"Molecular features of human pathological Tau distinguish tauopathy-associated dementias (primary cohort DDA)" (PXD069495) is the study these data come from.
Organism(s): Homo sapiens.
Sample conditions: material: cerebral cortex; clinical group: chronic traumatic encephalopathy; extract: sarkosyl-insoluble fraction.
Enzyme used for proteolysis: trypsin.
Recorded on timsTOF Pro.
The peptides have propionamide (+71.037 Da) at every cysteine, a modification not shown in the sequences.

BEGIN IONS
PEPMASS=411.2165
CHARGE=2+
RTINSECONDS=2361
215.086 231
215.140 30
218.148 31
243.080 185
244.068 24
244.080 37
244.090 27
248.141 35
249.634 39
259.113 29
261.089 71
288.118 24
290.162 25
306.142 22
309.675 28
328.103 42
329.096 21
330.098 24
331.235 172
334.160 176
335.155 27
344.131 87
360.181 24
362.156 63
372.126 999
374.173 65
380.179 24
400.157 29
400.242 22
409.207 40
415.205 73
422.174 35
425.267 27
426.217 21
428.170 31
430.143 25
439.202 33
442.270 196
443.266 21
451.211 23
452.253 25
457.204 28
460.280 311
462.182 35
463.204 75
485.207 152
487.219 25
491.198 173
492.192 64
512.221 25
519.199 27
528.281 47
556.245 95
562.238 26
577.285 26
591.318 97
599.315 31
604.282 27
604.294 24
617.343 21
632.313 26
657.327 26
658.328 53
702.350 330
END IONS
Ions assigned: y2 218.148, y3 331.235, a3 334.160, internal-T[Dehydrated]ME 344.131, b3 362.156, y4-H2O 442.270, y4 460.280, a4 463.204, b4 491.198, y5 591.318, b5 604.282, y6-NH3 657.327
Candidate: FT[Dehydrated]MELAK - high
PTMs: dehydration on T2
Calculated monoisotopic mass: 820.4153 Da
Cleavages seen: 4 of 6
Order not shown by the fragments: F1-T2, A6-K7